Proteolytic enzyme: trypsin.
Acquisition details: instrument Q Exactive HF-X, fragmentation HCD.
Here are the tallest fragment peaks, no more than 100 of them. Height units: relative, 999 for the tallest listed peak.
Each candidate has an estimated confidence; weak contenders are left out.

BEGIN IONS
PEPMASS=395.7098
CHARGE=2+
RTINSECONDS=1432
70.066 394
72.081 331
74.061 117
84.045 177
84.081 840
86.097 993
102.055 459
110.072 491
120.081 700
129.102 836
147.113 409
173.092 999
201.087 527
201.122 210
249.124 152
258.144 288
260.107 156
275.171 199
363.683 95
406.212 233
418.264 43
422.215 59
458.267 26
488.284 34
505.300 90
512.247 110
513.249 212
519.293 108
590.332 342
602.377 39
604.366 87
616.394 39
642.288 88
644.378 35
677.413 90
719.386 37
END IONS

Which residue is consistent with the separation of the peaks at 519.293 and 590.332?
Gap: 71.039 | Match: alanine (A) | Residue mass: 71.037

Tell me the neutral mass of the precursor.
It comes to 789.405 Da, via (m/z − 1.00728) × 2.

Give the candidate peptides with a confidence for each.
AEALMQK (confidence 99%)

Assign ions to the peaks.
a2 = 173.09; imm. L/I = 86.10; imm. K-NH3 = 84.08; y1-H2O = 129.10; b2 = 201.09; imm. E = 102.06; y1 = 147.11; y5 = 590.33; y2-NH3 = 258.14; y3 = 406.21; y2 = 275.17; imm. E-H2O = 84.05; int(MQ) = 260.11; y4 = 519.29

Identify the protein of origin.
Cholesin (Chlsn, Q9CXL3), residues 162 to 168.

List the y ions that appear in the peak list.
y1, y2, y3, y4 and y5.

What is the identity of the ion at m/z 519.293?
m/z 519.293 = y4; the last 4 residues (LMQK), charge 1+.

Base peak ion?
m/z 173.092 represents a2, namely the first 2 residues (AE), charge 1+, minus CO.